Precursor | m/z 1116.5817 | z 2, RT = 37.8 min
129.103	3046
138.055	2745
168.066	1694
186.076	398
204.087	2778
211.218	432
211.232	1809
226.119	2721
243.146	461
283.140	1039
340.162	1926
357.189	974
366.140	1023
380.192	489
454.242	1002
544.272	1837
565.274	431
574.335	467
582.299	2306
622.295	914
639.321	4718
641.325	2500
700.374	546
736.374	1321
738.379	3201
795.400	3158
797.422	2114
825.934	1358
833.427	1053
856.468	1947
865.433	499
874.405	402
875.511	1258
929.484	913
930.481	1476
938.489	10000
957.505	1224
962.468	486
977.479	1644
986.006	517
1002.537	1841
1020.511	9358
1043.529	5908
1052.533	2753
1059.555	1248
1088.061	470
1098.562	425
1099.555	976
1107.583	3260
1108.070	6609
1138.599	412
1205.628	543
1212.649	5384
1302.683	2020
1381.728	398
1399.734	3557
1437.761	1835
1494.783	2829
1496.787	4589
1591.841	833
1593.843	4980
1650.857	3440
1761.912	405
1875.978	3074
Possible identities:
- GGNKPQGPPPPGKPQGPPPQGDK (prob. 0.99)
Modifications: none; Formula: C98H154N30O30; Precursor mass error: +1.9 ppm; Intensity explained: 84%; Bond coverage: 19 of 22; Neutral mass: 2231.149 Da; Stretches of unproven order: G12-K13, P14-Q15, P19-Q20
Ion assignments: 129.103 [y1-H2O] | 226.119 [internal-PQ] | 243.146 [internal-NK] | 283.140 [internal-PQG] | 340.162 [b4-NH3] | 357.189 [b4] | 380.192 [internal-PQGP] | 454.242 [b5] | 544.272 [y5] | 565.274 [b6-NH3] | 574.335 [internal-PPPPGK] | 582.299 [b6] | 622.295 [b7-NH3] | 639.321 [b7] | 641.325 [y6] | 700.374 [y14 2+] | 736.374 [b8] | 738.379 [y7] | 795.400 [y8] | 797.422 [y16 2+] | 825.934 [y17 2+] | 833.427 [b9] | 929.484 [y19-H2O 2+] | 930.481 [b10] | 938.489 [y19 2+] | 957.505 [b20 2+] | 986.006 [b21 2+] | 1002.537 [y20 2+] | 1020.511 [y10] | 1043.529 [b22 2+] | 1059.555 [y21 2+] | 1088.061 [y22 2+] | 1107.583 [precursor-H2O 2+] | 1108.070 [precursor-NH3 2+] | 1205.628 [y12] | 1212.649 [b13] | 1302.683 [y13] | 1381.728 [y14-H2O] | 1399.734 [y14] | 1437.761 [b15] | 1494.783 [b16] | 1496.787 [y15] | 1591.841 [b17] | 1593.843 [y16] | 1650.857 [y17] | 1875.978 [y19]

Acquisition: The sample under study is from Homo sapiens. Recorded for this sample: material: stimulated saliva; extract: LysC and trypsin digest; method: nano-LC C18 reversed phase, Q Exactive HF, top12 DDA HCD. Precursors were fragmented using HCD.